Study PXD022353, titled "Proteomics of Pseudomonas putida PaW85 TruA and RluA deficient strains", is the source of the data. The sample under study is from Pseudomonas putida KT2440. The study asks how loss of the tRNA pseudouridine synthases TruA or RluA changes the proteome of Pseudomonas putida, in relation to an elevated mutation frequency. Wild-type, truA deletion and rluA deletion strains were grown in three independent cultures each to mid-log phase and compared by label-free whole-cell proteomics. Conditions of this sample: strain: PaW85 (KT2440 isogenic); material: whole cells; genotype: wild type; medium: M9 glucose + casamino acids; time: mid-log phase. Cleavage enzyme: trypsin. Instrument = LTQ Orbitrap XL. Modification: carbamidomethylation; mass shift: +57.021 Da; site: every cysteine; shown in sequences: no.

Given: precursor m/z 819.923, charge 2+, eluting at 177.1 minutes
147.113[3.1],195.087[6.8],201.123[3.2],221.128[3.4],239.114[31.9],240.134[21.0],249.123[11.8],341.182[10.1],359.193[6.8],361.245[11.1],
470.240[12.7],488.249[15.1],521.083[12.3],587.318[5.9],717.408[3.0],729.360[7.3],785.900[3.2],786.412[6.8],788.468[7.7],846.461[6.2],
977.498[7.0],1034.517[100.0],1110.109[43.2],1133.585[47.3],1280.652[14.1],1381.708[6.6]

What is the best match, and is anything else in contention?
GTVTFVGMEENITIK - 0.99

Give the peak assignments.
147.113: y1; 201.123: internal TV; 221.128: internal TF-CO; 240.134: b3-H2O; 249.123: internal TF; 341.182: b4-H2O; 359.193: b4; 361.245: y3; 488.249: b5-H2O; 587.318: b6-H2O; 717.408: y6; 846.461: y7; 977.498: y8; 1034.517: y9; 1133.585: y10; 1280.652: y11; 1381.708: y12

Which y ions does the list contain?
y1, y3, y6, y7, y8, y9, y10, y11 and y12.